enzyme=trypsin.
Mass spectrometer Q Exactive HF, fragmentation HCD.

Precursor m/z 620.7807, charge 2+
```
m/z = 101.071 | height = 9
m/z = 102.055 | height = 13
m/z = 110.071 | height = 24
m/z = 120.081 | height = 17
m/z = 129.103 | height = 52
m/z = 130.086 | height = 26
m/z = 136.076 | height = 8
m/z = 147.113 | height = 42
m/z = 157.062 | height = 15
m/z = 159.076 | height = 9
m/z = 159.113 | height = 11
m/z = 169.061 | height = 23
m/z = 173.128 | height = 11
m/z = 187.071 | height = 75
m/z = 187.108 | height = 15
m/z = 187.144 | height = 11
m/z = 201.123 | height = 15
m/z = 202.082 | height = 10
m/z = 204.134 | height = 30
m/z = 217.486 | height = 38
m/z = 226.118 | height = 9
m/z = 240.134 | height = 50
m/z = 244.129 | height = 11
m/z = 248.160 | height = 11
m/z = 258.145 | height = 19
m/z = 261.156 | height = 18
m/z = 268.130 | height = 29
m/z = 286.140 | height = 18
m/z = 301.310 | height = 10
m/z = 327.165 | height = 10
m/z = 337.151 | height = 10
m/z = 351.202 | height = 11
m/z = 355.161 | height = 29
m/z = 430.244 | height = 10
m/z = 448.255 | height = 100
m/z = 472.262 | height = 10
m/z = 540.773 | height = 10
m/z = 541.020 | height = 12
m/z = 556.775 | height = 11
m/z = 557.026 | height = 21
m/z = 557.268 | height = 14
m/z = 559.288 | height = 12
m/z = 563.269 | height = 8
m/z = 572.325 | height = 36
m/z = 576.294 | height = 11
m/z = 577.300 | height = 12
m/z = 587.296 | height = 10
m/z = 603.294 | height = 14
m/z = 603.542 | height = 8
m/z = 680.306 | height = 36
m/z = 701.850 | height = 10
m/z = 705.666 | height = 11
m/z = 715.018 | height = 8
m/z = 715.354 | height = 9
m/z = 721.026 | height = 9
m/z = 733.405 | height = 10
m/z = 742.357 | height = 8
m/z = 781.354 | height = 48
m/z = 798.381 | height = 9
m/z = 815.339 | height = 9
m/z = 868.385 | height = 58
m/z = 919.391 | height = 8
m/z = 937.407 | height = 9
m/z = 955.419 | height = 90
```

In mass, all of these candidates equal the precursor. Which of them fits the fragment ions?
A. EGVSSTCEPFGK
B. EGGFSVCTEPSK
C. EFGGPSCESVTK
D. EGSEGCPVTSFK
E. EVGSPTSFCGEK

Candidate A, EGVSSTCEPFGK.

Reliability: 99%
Ion assignments: 448.255 [y4]; 955.419 [y9]; 187.071 [b2]; 868.385 [y8]; 129.103 [y1-H2O]; 781.354 [y7]; 147.113 [y1]; 680.306 [y6]; 204.134 [y2]; 268.130 [b3-H2O]; 355.161 [b4-H2O]; 130.086 [y1-NH3]; 169.061 [b2-H2O]; 258.145 [a3]; 286.140 [b3]; 120.081 [imm. F]; 187.108 [y2-NH3]; 102.055 [a1]; 559.288 [y5-H2O]; 577.300 [y5]; 351.202 [y3]; 244.129 [int. GVS]; 430.244 [y4-H2O]; 159.076 [a2]; 226.118 [int. GVS-H2O]; 937.407 [y9-H2O]